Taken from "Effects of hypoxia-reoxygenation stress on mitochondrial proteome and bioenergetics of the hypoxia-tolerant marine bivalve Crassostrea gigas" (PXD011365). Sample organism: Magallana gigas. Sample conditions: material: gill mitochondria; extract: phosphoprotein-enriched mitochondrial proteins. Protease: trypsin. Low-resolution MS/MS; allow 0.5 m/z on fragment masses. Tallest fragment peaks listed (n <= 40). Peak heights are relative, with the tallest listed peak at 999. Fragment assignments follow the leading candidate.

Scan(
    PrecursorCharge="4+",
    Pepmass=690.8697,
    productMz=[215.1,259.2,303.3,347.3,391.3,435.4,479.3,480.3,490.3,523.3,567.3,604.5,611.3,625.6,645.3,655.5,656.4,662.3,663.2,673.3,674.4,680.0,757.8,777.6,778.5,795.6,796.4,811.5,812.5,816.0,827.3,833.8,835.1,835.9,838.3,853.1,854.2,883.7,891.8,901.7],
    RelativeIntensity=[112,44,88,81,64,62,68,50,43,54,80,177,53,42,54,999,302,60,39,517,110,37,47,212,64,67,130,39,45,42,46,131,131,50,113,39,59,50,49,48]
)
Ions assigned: y14^2+ = 777.6, y15^2+ = 835.1, y16^2+ = 891.8, y22^3+ = 833.8, b10^2+ = 604.5, b16^2+ = 901.7, b21^3+ = 796.4
Peptide call: DFIDHLTHIDPIDGIVLIDKDSLR (prob. 90%)
PTMs: none; Formula: C124H198N32O39; Error: +0.1 ppm; Explained intensity: 20%; Cleavages seen: 6 of 23; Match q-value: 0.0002; Observed mass: 2759.450 Da; Order not fixed by the main ion series: D1-F2, I3-H8, P11-V16, L17-D21, S22-R24